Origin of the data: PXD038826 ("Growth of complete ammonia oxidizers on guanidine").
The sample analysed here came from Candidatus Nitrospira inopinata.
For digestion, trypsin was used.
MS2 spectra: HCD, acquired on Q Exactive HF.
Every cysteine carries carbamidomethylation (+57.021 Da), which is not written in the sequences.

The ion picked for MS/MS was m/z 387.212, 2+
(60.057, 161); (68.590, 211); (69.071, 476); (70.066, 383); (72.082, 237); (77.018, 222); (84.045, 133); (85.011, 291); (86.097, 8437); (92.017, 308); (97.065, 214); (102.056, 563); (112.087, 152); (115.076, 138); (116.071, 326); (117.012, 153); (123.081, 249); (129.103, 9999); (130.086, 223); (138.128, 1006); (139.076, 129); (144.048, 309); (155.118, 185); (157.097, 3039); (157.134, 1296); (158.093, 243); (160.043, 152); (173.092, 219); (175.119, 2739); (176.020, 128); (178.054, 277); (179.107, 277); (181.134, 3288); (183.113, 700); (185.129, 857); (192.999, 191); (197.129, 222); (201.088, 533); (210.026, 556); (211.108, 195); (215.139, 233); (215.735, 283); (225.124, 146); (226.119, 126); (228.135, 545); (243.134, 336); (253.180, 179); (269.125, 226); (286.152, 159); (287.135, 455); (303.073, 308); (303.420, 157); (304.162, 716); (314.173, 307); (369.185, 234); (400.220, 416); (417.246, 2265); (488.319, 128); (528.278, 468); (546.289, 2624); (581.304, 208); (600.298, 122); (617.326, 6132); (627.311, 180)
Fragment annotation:
175.119	y1 +R
417.246	y3 +EL
546.289	y4 +E
617.326	y5 +A
157.097	b2 +GV
228.135	b3 +A
158.093	y1-17
400.220	y3-17
528.278	y4-18
600.298	y5-17
129.103	a2
173.092	AE-28 internal
201.088	AE internal
215.139	EL-28 internal
225.124	EL-18 internal
243.134	EL internal
72.082	immonium V
84.045	immonium E-18
86.097	immonium L/I
102.056	immonium E
112.087	immonium R-17
Peptide call: GVAEELR [0.50]; alternatively GVAELER [0.35]
Precursor neutral mass: 772.409 Da